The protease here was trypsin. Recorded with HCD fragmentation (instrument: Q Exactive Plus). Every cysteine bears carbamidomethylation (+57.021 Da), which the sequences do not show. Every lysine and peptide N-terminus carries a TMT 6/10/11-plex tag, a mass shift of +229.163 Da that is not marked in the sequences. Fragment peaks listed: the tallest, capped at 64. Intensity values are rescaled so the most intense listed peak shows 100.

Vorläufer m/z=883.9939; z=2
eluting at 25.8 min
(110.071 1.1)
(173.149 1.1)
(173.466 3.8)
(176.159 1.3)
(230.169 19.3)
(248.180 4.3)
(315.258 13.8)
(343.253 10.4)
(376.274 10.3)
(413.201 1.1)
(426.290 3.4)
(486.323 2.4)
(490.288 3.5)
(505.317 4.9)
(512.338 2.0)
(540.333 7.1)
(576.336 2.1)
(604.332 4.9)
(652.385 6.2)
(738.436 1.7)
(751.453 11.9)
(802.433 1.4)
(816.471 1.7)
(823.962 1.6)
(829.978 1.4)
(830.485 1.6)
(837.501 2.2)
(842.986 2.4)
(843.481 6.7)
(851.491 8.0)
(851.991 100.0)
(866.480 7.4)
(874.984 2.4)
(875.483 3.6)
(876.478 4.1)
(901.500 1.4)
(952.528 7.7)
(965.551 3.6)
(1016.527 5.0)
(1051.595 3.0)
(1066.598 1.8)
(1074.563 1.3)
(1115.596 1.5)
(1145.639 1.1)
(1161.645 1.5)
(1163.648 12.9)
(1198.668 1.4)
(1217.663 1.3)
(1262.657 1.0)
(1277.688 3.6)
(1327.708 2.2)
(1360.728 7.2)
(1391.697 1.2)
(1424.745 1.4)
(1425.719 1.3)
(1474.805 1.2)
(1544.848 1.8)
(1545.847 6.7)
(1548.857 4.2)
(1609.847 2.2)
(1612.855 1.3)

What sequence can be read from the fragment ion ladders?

The precursor at m/z 883.9939, charge 2+, has a neutral mass of 1765.973 Da.

We read the y series from the C-terminus, starting from water plus a proton (19.018):
y1 376.274: +357.256 = K(+229.16)
y2 505.317: +129.043 = E
y3 652.385: +147.068 = F
y4 751.453: +99.068 = V
y5 866.480: +115.027 = D
y6 965.551: +99.071 = V
y7 1066.598: +101.047 = T
y8 1163.648: +97.050 = P
y9 1277.688: +114.040 = N
From the end of the y ladder to the whole peptide (MH+): 489.29 = a gap that fits L/I + M(+15.99), or P + Y, after taking off the terminal +229.16 (order open)

b ions in order from the N-terminus, measured from a proton (1.007):
b1 343.253: +342.246 = L/I with the terminal +229.16
b2 490.288: +147.035 = M(+15.99)
b3 604.332: +114.044 = N
b5 802.433: +198.101 = a gap that fits P + T (order open)
b6 901.500: +99.067 = V
b7 1016.527: +115.027 = D
b8 1115.596: +99.069 = V
b9 1262.657: +147.061 = F
b10 1391.697: +129.040 = E
From: last b ion; to: whole peptide (MH+ - H2O); difference: 357.27 = K(+229.16)

The spectrum is assigned to IM(ox)NPTVDVFEK, calculated mass 1765.969 Da. The ladders do not distinguish L from I.

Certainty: secure
Assigned peaks:
* 230.169 = whole tag
* 315.258 = a_1
* 343.253 = b_1
* 376.274 = y_1
* 413.201 = internal PTVD
* 426.290 = b_2-CH4SO
* 490.288 = b_2
* 505.317 = y_2
* 540.333 = b_3-CH4SO
* 576.336 = a_3
* 604.332 = b_3
* 652.385 = y_3
* 738.436 = b_5-CH4SO
* 751.453 = y_4
* 802.433 = b_5
* 837.501 = b_6-CH4SO
* 851.991 = prec-CH4SO²⁺
* 866.480 = y_5
* 874.984 = prec-H2O²⁺
* 875.483 = prec-NH3²⁺
* 901.500 = b_6
* 952.528 = b_7-CH4SO
* 965.551 = y_6
* 1016.527 = b_7
* 1051.595 = b_8-CH4SO
* 1066.598 = y_7
* 1115.596 = b_8
* 1145.639 = y_8-H2O
* 1163.648 = y_8
* 1198.668 = b_9-CH4SO
* 1262.657 = b_9
* 1277.688 = y_9
* 1327.708 = b_10-CH4SO
* 1360.728 = y_10-CH4SO
* 1391.697 = b_10